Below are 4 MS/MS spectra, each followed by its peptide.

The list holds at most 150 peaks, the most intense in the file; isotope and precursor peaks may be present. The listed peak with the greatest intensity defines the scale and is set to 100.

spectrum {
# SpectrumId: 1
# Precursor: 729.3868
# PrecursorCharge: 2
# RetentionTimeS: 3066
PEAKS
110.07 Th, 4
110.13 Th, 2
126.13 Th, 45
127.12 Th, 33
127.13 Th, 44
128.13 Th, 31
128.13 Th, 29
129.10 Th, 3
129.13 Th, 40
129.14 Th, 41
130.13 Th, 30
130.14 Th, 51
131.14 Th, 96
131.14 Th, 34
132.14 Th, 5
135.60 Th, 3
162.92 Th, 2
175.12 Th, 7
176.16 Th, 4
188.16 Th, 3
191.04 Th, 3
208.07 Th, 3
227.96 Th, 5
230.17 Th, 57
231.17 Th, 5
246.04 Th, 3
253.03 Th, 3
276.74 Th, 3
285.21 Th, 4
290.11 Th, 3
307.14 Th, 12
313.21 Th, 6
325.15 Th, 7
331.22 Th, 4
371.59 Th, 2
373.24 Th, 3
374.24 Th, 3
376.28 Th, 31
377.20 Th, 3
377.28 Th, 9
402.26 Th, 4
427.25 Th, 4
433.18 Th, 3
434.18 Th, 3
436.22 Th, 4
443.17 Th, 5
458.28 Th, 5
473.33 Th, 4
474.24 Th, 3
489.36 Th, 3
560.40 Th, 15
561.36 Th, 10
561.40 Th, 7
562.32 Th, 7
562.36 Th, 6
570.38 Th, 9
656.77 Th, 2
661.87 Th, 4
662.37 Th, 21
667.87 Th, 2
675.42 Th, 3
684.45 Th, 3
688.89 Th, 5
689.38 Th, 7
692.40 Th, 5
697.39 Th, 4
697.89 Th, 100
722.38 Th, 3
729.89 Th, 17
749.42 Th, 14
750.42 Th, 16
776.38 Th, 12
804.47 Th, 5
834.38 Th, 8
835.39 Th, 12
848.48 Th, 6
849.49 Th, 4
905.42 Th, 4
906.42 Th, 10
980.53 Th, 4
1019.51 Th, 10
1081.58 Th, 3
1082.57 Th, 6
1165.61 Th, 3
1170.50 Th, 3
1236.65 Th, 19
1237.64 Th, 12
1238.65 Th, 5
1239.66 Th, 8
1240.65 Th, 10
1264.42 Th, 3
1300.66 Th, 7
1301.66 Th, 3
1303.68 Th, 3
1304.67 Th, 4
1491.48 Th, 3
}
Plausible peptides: {"[+229.1629]-M[+15.9949]NYEDAIK[+229.1629]": "good, 90%"}
Assignments:
reporter ion	126.13
reporter ion	127.12
reporter ion	127.13
reporter ion	128.13
reporter ion	128.13
reporter ion	129.13
reporter ion	129.14
reporter ion	130.13
reporter ion	130.14
reporter ion	131.14
reporter ion	131.14
reporter ion isotope	132.14
intact tag	230.17
intact tag isotope	231.17
y1+	376.28
b1+	377.20
y1+ isotope	377.28
b2-CH4SO+	427.25
y2+	489.36
y3+	560.40
y3+ isotope	561.40
y4+	675.42
prec-CH4SO++	697.39
y5+	804.47
b5-CH4SO+	834.38
b6-CH4SO+	905.42
y7+	1081.58

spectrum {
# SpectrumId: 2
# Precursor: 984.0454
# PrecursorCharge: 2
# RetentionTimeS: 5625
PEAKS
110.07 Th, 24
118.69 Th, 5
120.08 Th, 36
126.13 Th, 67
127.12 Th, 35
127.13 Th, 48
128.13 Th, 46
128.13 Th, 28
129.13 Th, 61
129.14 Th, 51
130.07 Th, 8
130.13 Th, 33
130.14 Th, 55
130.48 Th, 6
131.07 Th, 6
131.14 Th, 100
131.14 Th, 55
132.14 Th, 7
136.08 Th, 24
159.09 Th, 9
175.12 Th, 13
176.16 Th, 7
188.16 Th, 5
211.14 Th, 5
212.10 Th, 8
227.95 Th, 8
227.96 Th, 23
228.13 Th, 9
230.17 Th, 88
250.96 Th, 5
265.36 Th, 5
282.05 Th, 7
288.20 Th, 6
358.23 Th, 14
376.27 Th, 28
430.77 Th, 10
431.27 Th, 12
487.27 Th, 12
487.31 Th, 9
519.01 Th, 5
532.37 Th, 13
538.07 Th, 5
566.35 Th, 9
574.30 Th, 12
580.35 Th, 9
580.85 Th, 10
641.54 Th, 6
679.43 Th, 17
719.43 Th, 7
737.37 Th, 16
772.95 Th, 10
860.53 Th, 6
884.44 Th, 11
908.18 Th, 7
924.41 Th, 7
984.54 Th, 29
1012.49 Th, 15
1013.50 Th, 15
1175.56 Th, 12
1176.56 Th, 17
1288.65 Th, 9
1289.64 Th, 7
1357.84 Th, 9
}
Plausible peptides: {"[+229.1629]-QESYFQYLFGVK[+229.1629]": "good, 90%"}
Assignments:
Imm-F	120.08
reporter ion	126.13
reporter ion	127.12
reporter ion	127.13
reporter ion	128.13
reporter ion	128.13
reporter ion	129.13
reporter ion	129.14
reporter ion	130.13
reporter ion	130.14
reporter ion	131.14
reporter ion	131.14
reporter ion isotope	132.14
Imm-Y	136.08
intact tag	230.17
b1+	358.23
y1+	376.27
b2+	487.27
y3+	532.37
b3+	574.30
y4+	679.43
b4+	737.37
b5+	884.44
b6+	1012.49
b6+ isotope	1013.50
b7+	1175.56
b7+ isotope	1176.56
b8+	1288.65

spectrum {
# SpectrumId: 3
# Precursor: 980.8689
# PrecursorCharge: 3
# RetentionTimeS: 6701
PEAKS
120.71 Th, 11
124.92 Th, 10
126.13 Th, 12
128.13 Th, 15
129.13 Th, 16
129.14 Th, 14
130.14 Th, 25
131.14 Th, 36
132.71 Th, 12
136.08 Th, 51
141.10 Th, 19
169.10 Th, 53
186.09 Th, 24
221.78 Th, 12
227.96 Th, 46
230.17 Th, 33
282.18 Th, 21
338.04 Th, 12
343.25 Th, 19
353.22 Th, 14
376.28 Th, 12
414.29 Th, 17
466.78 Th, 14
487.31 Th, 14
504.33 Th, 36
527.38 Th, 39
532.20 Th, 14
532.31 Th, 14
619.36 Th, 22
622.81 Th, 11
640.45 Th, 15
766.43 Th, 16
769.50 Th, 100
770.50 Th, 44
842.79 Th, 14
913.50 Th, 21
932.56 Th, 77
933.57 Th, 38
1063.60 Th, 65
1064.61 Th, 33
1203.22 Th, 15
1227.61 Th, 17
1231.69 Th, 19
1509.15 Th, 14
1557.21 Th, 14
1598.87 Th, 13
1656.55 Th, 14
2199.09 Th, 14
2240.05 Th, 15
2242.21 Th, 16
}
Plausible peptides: {"[+229.1629]-LAIIEYMPALAGQLGQEFFDQK[+229.1629]": "firm, 99%"}
Assignments:
reporter ion	126.13
reporter ion	128.13
reporter ion	129.13
reporter ion	129.14
reporter ion	130.14
reporter ion	131.14
Imm-Y	136.08
int(PA-CO)	141.10
int(PA)	169.10
int(GQ)	186.09
intact tag	230.17
int(PAL)	282.18
b1+	343.25
int(PALA)	353.22
y1+	376.28
b2+	414.29
y2-NH3+	487.31
y2+	504.33
b3+	527.38
y3+	619.36
b4+	640.45
y4+	766.43
b5+	769.50
b5+ isotope	770.50
y5+	913.50
b6+	932.56
b6+ isotope	933.57
b7+	1063.60
b7+ isotope	1064.61
y8+	1227.61
b9+	1231.69

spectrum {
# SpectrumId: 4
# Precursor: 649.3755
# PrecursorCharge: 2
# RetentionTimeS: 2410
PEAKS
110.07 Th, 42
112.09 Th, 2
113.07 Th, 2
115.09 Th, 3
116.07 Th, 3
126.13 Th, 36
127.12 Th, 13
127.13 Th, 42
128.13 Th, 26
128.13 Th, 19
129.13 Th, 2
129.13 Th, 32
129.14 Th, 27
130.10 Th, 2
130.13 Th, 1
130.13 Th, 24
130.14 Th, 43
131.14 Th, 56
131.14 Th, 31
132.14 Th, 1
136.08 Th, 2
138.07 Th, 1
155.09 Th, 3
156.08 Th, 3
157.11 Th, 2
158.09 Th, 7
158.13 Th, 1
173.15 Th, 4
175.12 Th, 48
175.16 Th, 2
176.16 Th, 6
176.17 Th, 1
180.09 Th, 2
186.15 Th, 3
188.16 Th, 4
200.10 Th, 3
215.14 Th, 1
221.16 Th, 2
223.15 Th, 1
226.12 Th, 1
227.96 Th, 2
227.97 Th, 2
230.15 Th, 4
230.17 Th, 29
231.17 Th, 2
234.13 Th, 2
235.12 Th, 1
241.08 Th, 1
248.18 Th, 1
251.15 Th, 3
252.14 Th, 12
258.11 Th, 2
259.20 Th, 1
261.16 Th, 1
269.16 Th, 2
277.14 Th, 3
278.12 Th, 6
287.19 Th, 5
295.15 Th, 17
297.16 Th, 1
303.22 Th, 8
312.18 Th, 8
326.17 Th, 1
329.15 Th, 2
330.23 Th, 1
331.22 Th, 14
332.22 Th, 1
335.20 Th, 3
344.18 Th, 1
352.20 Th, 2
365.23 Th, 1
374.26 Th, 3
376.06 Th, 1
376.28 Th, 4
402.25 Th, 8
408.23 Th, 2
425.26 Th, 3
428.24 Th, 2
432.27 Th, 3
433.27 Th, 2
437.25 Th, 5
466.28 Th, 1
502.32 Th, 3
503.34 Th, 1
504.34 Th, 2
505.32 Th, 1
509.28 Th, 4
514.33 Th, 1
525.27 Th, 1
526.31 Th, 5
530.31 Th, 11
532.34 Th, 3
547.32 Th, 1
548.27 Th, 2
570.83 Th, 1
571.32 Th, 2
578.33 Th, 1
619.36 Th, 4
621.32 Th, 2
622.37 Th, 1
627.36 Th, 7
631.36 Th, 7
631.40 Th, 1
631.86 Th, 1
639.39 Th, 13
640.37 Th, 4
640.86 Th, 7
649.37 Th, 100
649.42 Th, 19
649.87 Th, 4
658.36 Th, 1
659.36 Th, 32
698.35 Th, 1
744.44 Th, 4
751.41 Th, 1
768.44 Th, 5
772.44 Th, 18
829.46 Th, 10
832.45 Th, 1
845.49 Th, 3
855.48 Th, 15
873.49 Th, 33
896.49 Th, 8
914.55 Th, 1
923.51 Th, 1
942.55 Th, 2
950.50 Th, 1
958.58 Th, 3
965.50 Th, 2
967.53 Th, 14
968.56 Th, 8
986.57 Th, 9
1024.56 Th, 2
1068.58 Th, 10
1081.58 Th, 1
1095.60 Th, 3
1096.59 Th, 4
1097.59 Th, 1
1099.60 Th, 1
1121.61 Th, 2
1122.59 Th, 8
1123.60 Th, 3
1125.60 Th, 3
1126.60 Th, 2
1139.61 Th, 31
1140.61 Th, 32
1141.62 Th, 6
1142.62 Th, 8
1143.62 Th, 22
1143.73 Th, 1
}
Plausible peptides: {"[+229.1629]-TAQEITIHR": "firm, 99%"}
Assignments:
Imm-H	110.07
Imm-R-NH3	112.09
reporter ion	126.13
reporter ion	127.12
reporter ion	127.13
reporter ion	128.13
reporter ion	128.13
reporter ion	129.13
reporter ion	129.13
reporter ion	129.14
reporter ion	130.13
reporter ion	130.13
reporter ion	130.14
reporter ion	131.14
reporter ion	131.14
reporter ion isotope	132.14
y1-H2O+	157.11
y1-NH3+	158.09
y1+	175.12
int(AQ)	200.10
int(IT)	215.14
int(IH-CO)	223.15
intact tag	230.17
intact tag isotope	231.17
int(IH)	251.15
int(QE)	258.11
y2-NH3+	295.15
a1+	303.22
y2+	312.18
int(EIT-H2O)	326.17
int(AQE)	329.15
b1+	331.22
b1+ isotope	332.22
int(EIT)	344.18
int(TIH)	352.20
a2+	374.26
b2+	402.25
y3-NH3+	408.23
y3+	425.26
a3+	502.32
y4-NH3+	509.28
y4+	526.31
b3+	530.31
y5-NH3+	622.37
a4+	631.36
y5+	639.39
prec-H2O++	640.37
prec-NH3++	640.86
prec++	649.37
prec++ isotope	649.87
b4+	659.36
a5+	744.44
y6-NH3+	751.41
y6+	768.44
b5+	772.44
a6+	845.49
b6-H2O+	855.48
b6+	873.49
y7+	896.49
y8-NH3+	950.50
a7+	958.58
y8+	967.53
b7-H2O+	968.56
b7+	986.57

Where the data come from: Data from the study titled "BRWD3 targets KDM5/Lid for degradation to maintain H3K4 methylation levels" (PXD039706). Sampled organism(s): Drosophila melanogaster. Cleavage enzyme: trypsin. Precursors were fragmented using HCD; instrument: Orbitrap Fusion.